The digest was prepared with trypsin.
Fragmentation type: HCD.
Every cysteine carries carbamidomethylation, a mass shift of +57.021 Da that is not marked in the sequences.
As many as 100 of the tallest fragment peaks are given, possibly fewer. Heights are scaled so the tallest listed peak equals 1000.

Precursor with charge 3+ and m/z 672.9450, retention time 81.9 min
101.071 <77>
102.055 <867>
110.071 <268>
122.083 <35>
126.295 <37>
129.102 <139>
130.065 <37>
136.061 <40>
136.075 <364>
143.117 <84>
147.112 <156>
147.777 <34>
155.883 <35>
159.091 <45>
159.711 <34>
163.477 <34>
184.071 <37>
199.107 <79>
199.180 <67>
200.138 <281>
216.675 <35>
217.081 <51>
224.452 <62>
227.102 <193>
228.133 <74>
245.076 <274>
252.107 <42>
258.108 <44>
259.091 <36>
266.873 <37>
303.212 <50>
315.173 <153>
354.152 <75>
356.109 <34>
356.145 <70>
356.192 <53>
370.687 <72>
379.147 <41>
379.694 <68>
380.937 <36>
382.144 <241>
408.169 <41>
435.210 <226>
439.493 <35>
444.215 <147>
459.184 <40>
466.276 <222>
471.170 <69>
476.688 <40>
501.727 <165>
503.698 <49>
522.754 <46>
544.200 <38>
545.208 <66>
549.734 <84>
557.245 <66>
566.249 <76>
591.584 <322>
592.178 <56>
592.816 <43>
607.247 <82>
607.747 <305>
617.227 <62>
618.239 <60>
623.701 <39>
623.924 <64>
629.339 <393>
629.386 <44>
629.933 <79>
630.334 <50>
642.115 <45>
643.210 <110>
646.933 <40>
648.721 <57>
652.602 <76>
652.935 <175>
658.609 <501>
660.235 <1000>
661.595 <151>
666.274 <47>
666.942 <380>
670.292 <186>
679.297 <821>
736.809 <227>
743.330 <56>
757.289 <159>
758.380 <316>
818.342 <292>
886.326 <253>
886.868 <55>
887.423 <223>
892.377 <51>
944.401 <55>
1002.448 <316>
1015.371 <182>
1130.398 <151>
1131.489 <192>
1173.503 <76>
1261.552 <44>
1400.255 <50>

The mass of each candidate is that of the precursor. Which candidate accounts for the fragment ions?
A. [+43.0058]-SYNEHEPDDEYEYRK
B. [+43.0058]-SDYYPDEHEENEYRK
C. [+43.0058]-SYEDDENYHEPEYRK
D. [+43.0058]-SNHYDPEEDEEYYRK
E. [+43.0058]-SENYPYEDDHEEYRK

Choice D ([+43.0058]-SNHYDPEEDEEYYRK). b and y ion matches: 11 for A, 3 for B, 3 for C, 25 for D and 3 for E.

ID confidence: confident, 99%
Matched peaks:
immonium E	102.055
immonium H	110.071
y(1)-H2O+	129.102
immonium Y	136.075
y(1)+	147.112
int PE-CO	199.107
int ED-CO	217.081
int PE	227.102
int ED	245.076
int NH	252.107
int EE	259.091
y(2)+	303.212
y(4)++	315.173
a(3)+	354.152
int PEE	356.145
y(5)-H2O++	370.687
b(6)++	379.147
y(5)++	379.694
b(3)+	382.144
y(6)-H2O++	435.210
y(6)++	444.215
y(3)+	466.276
int DPEE	471.170
y(7)++	501.727
b(4)+	545.208
y(8)-H2O++	557.245
y(8)++	566.249
y(13)+++	591.584
y(4)+	629.339
b(5)-NH3+	643.210
b(5)+	660.235
precursor-H2O+++	666.942
y(10)-H2O++	670.292
y(10)++	679.297
y(11)++	736.809
b(6)+	757.289
y(5)+	758.380
y(12)++	818.342
b(7)+	886.326
y(13)++	886.868
y(6)+	887.423
y(7)+	1002.448
b(8)+	1015.371
b(9)+	1130.398
y(8)+	1131.489